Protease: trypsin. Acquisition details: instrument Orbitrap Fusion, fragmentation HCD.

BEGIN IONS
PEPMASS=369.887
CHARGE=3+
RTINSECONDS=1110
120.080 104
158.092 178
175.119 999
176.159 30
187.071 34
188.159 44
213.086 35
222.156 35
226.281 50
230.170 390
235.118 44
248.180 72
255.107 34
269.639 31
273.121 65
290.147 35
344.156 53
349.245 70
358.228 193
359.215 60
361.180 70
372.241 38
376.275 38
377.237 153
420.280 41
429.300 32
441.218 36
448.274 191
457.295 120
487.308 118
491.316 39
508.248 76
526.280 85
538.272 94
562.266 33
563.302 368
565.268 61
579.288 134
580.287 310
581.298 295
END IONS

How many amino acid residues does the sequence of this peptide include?
Residues: 7.

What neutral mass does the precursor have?
1106.639 Da, i.e. (m/z − 1.00728) × 3.

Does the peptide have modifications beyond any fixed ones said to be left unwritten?
Yes. To report: a TMT 6/10/11-plex tag on the N-terminus.

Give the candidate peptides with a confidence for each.
1. [TMT6plex]-QVLPHER (fairly confident, 95%)

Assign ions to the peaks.
mz,ion
175.119,y1
230.170,whole tag
358.228,b1
158.092,y1-NH3
457.295,b2
538.272,y4
441.218,y3
429.300,a2
269.639,y4^2

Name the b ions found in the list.
b1 and b2.

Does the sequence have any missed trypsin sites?
None present.

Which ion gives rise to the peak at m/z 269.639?
m/z 269.639 is y4^2: the last 4 residues (PHER), charge 2+.

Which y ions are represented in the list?
y1, y3 and y4.